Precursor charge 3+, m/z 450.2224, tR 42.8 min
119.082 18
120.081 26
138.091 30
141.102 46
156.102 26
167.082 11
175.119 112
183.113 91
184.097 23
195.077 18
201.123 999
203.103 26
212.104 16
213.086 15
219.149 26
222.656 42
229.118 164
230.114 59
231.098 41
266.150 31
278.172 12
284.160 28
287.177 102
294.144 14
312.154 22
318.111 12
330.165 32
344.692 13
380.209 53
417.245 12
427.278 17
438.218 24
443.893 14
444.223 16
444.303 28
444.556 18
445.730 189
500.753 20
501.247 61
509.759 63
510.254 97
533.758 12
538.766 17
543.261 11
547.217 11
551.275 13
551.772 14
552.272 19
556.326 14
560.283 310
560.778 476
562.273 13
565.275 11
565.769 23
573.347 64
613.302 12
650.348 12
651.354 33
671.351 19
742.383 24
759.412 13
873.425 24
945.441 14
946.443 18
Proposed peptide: DLTQ(+0.98)MADELRR (very strong)
Calculated monoisotopic mass: 1347.6453 Da
Mass error: +0.1 ppm
Matched intensity: 71%
Bond coverage: 8 of 10
From protein: N-alpha-acetyltransferase 10 (NAA10, P41227)
Location: 150-160
Residues whose order the peaks leave open: D1-L2, L9-R10
Annotated peaks:
175.119 y1
201.123 a2
203.103 TQ(+0.98)-28 internal
213.086 TQ(+0.98)-18 internal
222.656 y3^2
229.118 b2
231.098 TQ(+0.98) internal
278.172 y4-18^2
287.177 y4^2
312.154 b3-18
318.111 MAD internal
330.165 b3
344.692 y5^2
380.209 y6^2
427.278 y3-17
444.223 prec-18^3
444.303 y3
444.556 prec-18^3 iso1
445.730 y7^2
501.247 y8-18^2
510.254 y8^2
551.772 y9-18^2
552.272 y9-18^2 iso1
556.326 y4-17
560.778 y9^2
573.347 y4
671.351 y5-17
742.383 y6-17
759.412 y6
873.425 y7-17

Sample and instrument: This one is from Homo sapiens. Digestion was done with trypsin. Tandem mass spectra were obtained by HCD.